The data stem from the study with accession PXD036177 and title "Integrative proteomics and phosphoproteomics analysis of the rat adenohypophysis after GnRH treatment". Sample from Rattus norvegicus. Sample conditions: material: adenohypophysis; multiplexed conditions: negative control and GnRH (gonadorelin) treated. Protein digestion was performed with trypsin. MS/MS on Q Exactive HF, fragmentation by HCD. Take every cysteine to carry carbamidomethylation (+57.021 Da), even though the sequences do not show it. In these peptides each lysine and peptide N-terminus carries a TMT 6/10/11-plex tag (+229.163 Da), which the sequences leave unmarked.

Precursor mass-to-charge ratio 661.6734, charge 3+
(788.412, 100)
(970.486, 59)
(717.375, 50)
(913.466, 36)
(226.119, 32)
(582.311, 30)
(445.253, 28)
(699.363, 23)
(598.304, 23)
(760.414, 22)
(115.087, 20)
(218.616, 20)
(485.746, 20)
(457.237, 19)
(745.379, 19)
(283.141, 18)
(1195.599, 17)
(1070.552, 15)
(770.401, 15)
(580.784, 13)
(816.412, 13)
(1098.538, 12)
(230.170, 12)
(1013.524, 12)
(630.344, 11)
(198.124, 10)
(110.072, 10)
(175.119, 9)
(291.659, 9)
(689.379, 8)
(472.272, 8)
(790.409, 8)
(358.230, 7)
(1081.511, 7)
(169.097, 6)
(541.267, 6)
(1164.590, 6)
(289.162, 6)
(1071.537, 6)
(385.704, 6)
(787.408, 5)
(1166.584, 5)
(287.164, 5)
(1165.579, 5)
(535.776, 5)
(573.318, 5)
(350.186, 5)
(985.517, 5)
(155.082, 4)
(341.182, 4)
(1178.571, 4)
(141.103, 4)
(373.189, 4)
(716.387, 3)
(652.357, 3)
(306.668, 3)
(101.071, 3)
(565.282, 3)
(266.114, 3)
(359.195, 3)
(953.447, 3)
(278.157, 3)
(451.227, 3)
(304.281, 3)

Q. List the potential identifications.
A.
1. QNTGSAPQGPAYHGVNR [99%]

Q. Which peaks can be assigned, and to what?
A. y1+ 175.119 | y2+ 289.162 | y4+ 445.253 | y5+ 582.311 | y5++ 291.659 | y6+ 745.379 | y6++ 373.189 | y7+ 816.412 | y8+ 913.466 | y8++ 457.237 | y9+ 970.486 | y9++ 485.746 | y10+ 1098.538 | y11+ 1195.599 | y11++ 598.304 | b1+ 358.230 | b2+ 472.272 | b3+ 573.318 | b4+ 630.344 | b5+ 717.375 | b6+ 788.412 | b8+ 1013.524 | b9+ 1070.552 | y5-NH3+ 565.282 | y10-NH3+ 1081.511 | y10-NH3++ 541.267 | y11-NH3+ 1178.571 | b5-H2O+ 699.363 | b6-H2O+ 770.401 | a5+ 689.379 | a6+ 760.414 | internal AP-CO 141.103 | internal GP 155.082 | internal AP 169.097 | internal PQ-CO 198.124 | internal PQ 226.119 | internal PQG 283.141 | immonium Q 101.071 | immonium H 110.072 | cleaved tag 230.170

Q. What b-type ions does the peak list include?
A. b1, b2, b3, b4, b5, b6, b8 and b9.

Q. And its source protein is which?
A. AT-rich interaction domain 1A (Arid1a, D4A3E3), residues 1520 to 1536.